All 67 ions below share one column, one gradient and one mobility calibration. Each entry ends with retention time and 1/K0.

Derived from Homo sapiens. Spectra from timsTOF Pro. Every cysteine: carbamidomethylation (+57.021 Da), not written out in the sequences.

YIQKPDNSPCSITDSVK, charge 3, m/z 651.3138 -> 1/K0 0.858, RT 38.0 min
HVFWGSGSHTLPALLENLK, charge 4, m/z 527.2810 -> 1/K0 0.827, RT 75.6 min
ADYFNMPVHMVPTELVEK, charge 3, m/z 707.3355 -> 1/K0 0.877, RT 79.7 min
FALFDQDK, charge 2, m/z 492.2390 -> 1/K0 0.843, RT 53.7 min
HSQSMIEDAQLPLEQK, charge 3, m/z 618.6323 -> 1/K0 0.826, RT 52.2 min
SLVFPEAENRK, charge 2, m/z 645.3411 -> 1/K0 0.960, RT 35.8 min
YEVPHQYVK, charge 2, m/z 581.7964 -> 1/K0 0.913, RT 29.9 min
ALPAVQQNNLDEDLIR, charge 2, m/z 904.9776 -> 1/K0 1.120, RT 64.5 min
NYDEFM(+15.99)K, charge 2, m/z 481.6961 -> 1/K0 0.825, RT 26.5 min
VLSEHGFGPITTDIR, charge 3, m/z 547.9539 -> 1/K0 0.807, RT 55.6 min
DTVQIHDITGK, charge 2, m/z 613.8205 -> 1/K0 0.913, RT 35.8 min
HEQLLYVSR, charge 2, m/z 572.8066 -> 1/K0 0.893, RT 33.3 min
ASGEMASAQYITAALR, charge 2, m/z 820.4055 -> 1/K0 1.067, RT 65.6 min
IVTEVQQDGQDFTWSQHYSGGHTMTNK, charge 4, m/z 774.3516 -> 1/K0 0.969, RT 49.3 min
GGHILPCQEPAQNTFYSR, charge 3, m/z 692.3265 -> 1/K0 0.875, RT 45.1 min
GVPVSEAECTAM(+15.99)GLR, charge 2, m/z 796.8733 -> 1/K0 1.032, RT 46.6 min
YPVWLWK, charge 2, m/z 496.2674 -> 1/K0 0.815, RT 71.8 min
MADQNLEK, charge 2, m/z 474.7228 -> 1/K0 0.833, RT 17.3 min
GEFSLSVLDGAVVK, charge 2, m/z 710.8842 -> 1/K0 1.026, RT 78.4 min
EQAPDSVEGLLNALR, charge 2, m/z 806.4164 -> 1/K0 1.040, RT 86.5 min
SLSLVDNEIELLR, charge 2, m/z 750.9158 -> 1/K0 1.010, RT 83.8 min
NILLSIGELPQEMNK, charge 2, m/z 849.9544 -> 1/K0 1.089, RT 83.0 min
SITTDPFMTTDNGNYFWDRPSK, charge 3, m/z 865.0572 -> 1/K0 0.958, RT 75.4 min
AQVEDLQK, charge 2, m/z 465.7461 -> 1/K0 0.809, RT 26.7 min
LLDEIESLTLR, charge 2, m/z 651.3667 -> 1/K0 0.964, RT 78.2 min
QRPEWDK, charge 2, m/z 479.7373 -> 1/K0 0.805, RT 12.0 min
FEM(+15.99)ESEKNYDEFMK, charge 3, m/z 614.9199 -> 1/K0 0.880, RT 43.4 min
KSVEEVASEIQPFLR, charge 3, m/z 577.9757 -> 1/K0 0.830, RT 69.6 min
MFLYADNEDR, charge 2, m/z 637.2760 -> 1/K0 0.955, RT 47.7 min
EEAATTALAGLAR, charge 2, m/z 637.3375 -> 1/K0 0.941, RT 51.8 min
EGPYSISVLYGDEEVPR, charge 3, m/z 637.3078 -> 1/K0 0.930, RT 71.8 min
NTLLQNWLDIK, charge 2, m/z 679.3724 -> 1/K0 0.972, RT 87.2 min
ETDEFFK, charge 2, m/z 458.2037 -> 1/K0 0.824, RT 38.0 min
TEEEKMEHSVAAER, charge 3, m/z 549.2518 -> 1/K0 0.837, RT 23.1 min
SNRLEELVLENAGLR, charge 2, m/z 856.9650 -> 1/K0 1.094, RT 70.5 min
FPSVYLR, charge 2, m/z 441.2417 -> 1/K0 0.810, RT 51.5 min
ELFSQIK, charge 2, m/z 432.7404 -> 1/K0 0.795, RT 42.9 min
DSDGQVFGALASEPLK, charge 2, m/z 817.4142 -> 1/K0 1.059, RT 71.1 min
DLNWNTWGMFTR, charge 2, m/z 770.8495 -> 1/K0 1.020, RT 90.4 min
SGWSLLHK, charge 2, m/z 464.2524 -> 1/K0 0.814, RT 37.2 min
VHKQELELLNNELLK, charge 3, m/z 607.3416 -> 1/K0 0.865, RT 55.5 min
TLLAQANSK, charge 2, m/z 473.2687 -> 1/K0 0.822, RT 23.3 min
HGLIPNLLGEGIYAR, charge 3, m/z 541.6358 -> 1/K0 0.878, RT 74.4 min
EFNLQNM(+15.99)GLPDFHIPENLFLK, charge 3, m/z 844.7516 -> 1/K0 0.962, RT 98.6 min
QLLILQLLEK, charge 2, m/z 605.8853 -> 1/K0 0.927, RT 99.8 min
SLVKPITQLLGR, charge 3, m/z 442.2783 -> 1/K0 0.817, RT 61.9 min
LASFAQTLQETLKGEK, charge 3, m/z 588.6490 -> 1/K0 0.867, RT 68.8 min
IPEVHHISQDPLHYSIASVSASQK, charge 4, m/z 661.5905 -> 1/K0 0.918, RT 52.2 min
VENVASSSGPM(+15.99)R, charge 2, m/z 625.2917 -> 1/K0 0.899, RT 19.7 min
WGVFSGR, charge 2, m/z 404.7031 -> 1/K0 0.770, RT 45.2 min
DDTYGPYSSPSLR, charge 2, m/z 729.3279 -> 1/K0 0.992, RT 47.1 min
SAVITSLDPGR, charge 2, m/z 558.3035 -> 1/K0 0.893, RT 43.8 min
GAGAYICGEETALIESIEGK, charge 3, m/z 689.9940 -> 1/K0 0.957, RT 89.0 min
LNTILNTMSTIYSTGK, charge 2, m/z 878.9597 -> 1/K0 1.106, RT 78.4 min
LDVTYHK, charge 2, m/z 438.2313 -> 1/K0 0.794, RT 21.1 min
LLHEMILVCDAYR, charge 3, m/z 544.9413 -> 1/K0 0.827, RT 60.9 min
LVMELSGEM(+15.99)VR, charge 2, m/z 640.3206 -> 1/K0 0.938, RT 50.3 min
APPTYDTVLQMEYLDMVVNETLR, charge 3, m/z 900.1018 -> 1/K0 1.094, RT 107.3 min
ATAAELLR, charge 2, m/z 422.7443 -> 1/K0 0.795, RT 34.9 min
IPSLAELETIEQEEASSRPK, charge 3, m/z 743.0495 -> 1/K0 0.968, RT 73.1 min
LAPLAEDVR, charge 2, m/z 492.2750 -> 1/K0 0.841, RT 40.3 min
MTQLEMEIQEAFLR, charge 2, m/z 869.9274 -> 1/K0 1.099, RT 91.9 min
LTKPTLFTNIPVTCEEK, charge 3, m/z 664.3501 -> 1/K0 0.868, RT 60.2 min
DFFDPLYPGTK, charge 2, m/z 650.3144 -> 1/K0 0.925, RT 77.7 min
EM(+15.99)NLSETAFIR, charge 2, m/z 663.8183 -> 1/K0 0.945, RT 50.5 min
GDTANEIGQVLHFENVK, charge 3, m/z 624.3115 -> 1/K0 0.905, RT 66.6 min
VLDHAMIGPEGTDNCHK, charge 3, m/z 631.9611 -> 1/K0 0.911, RT 31.8 min